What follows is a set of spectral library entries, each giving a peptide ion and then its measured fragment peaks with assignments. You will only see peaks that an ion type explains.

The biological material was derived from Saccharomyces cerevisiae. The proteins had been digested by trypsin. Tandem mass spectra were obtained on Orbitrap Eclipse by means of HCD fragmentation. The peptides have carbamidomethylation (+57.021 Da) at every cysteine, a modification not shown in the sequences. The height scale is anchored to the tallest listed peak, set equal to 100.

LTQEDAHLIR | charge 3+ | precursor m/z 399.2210
'110.072': 35 = Imm-H
'158.093': 22 = y(1)-17
'175.120': 100 = y(1)
'187.145': 13 = a(2)
'197.129': 37 = b(2)-18
'212.104': 10 = int TQ-18
'215.140': 25 = b(2)
'230.114': 11 = int TQ
'251.151': 7 = int HL
'269.678': 22 = y(4)^2+
'270.194': 7 = y(2)-18
'288.204': 24 = y(2)
'305.197': 9 = y(5)^2+
'401.288': 34 = y(3)
'482.255': 9 = y(8)-18^2+
'482.750': 18 = y(8)-17^2+
'538.347': 20 = y(4)
'609.385': 26 = y(5)
'724.411': 26 = y(6)
'853.454': 32 = y(7)
Confidence: secure